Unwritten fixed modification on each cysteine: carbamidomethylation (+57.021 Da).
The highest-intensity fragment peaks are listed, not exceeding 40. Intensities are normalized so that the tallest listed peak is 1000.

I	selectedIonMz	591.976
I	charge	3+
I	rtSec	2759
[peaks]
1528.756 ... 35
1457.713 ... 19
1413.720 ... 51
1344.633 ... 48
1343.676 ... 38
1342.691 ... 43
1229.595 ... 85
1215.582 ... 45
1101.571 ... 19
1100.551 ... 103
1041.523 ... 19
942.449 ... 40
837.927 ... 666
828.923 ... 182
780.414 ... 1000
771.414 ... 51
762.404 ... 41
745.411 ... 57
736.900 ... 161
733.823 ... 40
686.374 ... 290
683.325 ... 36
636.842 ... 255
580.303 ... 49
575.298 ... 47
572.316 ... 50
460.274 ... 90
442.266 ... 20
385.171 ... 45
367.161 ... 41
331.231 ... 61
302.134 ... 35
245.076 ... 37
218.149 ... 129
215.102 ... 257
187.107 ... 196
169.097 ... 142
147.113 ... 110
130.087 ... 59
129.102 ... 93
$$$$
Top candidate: VDSTVIREEGIDELAK 99%
PTMs: none | Chemical formula: C75H128N20O29 | Species: Homo sapiens | Observed mass: 1772.906 Da
Peaks accounted for: 129.10 is y1-H2O; 130.09 is y1-NH3; 147.11 is y1; 187.11 is a2; 215.10 is b2; 218.15 is y2; 245.08 is DE internal; 302.13 is b3; 331.23 is y3; 385.17 is b4-H2O; 442.27 is y4-H2O; 460.27 is y4; 575.30 is y5; 580.30 is y10++; 636.84 is y11++; 686.37 is y12++; 736.90 is y13++; 745.41 is y7; 771.41 is y14-H2O++; 780.41 is y14++; 828.92 is y15-H2O++; 837.93 is y15++

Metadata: The sample derives from Homo sapiens. The experiment used HCD for fragmentation.